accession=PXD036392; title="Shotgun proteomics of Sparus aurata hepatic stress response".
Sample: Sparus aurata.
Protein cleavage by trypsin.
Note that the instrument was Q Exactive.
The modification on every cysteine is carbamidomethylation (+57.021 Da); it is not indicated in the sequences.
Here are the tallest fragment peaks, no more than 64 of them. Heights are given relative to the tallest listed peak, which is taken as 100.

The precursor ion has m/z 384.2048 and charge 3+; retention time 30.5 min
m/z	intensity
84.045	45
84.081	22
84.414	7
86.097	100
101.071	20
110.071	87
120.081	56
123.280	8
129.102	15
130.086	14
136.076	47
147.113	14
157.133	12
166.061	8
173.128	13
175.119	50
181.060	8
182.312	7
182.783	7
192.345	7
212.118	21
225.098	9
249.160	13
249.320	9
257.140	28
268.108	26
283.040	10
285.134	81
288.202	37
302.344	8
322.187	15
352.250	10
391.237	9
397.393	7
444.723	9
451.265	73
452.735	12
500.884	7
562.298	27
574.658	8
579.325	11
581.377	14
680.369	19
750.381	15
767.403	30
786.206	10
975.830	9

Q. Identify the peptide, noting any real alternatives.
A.
1. VFHSTQYIR (99%)

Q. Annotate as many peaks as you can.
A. Imm-L/I = 86.097, Imm-H = 110.071, internal FH = 285.134, y3 = 451.265, Imm-F = 120.081, y1 = 175.119, Imm-Y = 136.076, Imm-Q-NH3 = 84.045, y2 = 288.202, y6 = 767.403, internal FH-CO = 257.140, y4-NH3 = 562.298, Imm-Q = 101.071, y5 = 680.369, y6-NH3 = 750.381, y7++ = 452.735, y4 = 579.325, internal HS = 225.098